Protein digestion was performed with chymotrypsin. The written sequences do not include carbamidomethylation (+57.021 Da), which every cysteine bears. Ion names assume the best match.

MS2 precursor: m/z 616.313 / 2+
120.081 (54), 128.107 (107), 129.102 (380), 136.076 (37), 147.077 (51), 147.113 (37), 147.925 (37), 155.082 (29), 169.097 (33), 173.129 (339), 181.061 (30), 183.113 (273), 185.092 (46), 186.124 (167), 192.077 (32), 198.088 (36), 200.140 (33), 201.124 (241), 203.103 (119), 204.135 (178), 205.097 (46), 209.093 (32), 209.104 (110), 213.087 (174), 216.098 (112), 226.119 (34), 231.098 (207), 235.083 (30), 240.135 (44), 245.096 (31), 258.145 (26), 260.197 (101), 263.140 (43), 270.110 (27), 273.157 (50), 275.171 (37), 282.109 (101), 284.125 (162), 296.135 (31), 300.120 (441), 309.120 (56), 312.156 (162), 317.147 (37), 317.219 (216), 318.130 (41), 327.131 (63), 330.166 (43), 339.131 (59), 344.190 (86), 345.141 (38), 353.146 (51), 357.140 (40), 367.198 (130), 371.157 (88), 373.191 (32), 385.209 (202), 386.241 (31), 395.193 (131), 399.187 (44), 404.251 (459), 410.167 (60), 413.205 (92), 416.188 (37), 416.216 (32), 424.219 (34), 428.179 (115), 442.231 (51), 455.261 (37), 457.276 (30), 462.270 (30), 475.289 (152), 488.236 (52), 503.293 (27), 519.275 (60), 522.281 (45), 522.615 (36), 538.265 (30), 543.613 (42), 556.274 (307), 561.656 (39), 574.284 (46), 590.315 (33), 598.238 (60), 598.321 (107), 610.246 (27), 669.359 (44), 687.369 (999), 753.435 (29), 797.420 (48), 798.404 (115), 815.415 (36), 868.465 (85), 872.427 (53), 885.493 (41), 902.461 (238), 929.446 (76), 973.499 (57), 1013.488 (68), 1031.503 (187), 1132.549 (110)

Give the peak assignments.
260.20 → y2
317.22 → y3
404.25 → y4
475.29 → y5
590.32 → y6
687.37 → y7
344.19 → y7++
902.46 → y9
1031.50 → y10
1132.55 → y11
201.12 → b2
330.17 → b3
386.24 → y4-H2O
457.28 → y5-H2O
669.36 → y7-H2O
797.42 → y8-H2O
798.40 → y8-NH3
1013.49 → y10-H2O
183.11 → b2-H2O
312.16 → b3-H2O
399.19 → b4-H2O
173.13 → a2
185.09 → PD-CO internal
186.12 → GK internal
198.09 → SQ-H2O internal
203.10 → TE-CO internal
213.09 → PD internal
216.10 → SQ internal
226.12 → QP internal
231.10 → TE internal
273.16 → SGK internal
284.13 → PDA internal
300.12 → TES-H2O internal
318.13 → TES internal
327.13 → ESQ-H2O internal
345.14 → ESQ internal
371.16 → PDAS internal
428.18 → SQPD internal
556.27 → PDASGK internal

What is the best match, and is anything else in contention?
VTESQPDASGKL (confidence 99%)

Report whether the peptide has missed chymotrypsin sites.
No missed cleavages.

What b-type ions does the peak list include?
b2 and b3.

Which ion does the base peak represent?
Ion y7 is the peak at m/z 687.369: the last 7 residues (PDASGKL), charge 1+.

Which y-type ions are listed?
y2, y3, y4, y5, y6, y7, y9, y10 and y11.